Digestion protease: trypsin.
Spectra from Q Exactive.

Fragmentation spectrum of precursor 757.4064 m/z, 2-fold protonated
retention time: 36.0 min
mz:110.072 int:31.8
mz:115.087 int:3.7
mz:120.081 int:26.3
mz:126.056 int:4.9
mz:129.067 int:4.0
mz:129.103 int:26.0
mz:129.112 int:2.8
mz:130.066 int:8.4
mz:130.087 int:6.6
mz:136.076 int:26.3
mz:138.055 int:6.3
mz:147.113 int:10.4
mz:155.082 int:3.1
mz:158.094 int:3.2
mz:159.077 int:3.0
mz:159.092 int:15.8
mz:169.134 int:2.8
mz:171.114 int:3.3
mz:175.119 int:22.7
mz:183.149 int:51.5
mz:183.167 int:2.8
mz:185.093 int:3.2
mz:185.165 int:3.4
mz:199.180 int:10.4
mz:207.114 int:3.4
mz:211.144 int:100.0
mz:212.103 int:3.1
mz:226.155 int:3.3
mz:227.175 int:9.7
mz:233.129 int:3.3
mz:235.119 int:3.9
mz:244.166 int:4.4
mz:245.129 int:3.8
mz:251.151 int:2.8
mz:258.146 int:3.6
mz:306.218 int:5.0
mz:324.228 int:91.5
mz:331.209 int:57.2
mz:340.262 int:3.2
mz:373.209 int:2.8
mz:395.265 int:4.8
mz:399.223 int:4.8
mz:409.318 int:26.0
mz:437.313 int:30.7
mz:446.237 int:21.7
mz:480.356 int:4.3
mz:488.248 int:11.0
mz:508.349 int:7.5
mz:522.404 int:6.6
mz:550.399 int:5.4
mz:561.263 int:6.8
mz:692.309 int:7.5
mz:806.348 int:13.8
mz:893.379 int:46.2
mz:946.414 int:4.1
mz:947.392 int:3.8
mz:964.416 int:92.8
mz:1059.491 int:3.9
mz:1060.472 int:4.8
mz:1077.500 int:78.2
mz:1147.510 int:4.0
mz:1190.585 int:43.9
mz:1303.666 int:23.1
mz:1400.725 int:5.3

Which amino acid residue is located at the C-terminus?
Arginine, symbol R.

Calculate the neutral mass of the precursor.
1512.798 Da, found by subtracting 1.00728 from the m/z and multiplying the difference by 2.

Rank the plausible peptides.
1) LPLLLASNMDDGVR [99%]

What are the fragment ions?
175.119 [y_1]; 331.209 [y_3]; 446.237 [y_4]; 561.263 [y_5]; 692.309 [y_6]; 806.348 [y_7]; 893.379 [y_8]; 964.416 [y_9]; 1077.500 [y_10]; 1190.585 [y_11]; 1303.666 [y_12]; 1400.725 [y_13]; 211.144 [b_2]; 324.228 [b_3]; 437.313 [b_4]; 550.399 [b_5]; 158.094 [y_1-NH3]; 946.414 [y_9-H2O]; 947.392 [y_9-NH3]; 1059.491 [y_10-H2O]; 1060.472 [y_10-NH3]; 306.218 [b_3-H2O]; 183.149 [a_2]; 409.318 [a_4]; 522.404 [a_5]; 159.077 [internal AS]; 199.180 [internal LL-CO]; 227.175 [internal LL]; 340.262 [internal LLL]; 508.349 [internal PLLLA]; 129.112 [imm R]

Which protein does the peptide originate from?
Succinate-CoA ligase subunit beta (M514_27026, A0A085MUB0), residues 1189 to 1202.